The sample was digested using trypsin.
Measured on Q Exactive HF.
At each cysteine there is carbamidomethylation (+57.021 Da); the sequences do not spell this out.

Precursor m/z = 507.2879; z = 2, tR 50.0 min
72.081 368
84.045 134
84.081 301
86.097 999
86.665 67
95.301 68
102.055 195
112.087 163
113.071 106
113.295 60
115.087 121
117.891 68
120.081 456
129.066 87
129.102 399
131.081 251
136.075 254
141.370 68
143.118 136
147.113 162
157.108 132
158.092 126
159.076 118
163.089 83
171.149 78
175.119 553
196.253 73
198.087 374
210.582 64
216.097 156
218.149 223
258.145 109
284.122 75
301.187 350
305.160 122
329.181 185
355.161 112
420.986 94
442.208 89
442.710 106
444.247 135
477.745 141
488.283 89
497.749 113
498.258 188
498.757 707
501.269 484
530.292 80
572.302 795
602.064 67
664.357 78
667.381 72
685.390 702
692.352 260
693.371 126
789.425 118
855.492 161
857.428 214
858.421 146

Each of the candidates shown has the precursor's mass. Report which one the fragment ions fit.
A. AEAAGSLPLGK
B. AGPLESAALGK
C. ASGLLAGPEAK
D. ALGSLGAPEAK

C = ASGLLAGPEAK.

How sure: 90%
Identified fragments: 84.045 (E-H2O immonium), 84.081 (K-NH3 immonium), 86.097 (L/I immonium), 102.055 (E immonium), 129.102 (y1-H2O), 131.081 (a2), 147.113 (y1), 159.076 (b2), 198.087 (b3-H2O), 216.097 (b3), 218.149 (y2), 258.145 (internal-SGL), 284.122 (internal-GPE), 301.187 (a4), 329.181 (b4), 355.161 (internal-AGPE), 444.247 (y4), 501.269 (y5), 572.302 (y6), 667.381 (b8), 685.390 (y7), 855.492 (y9)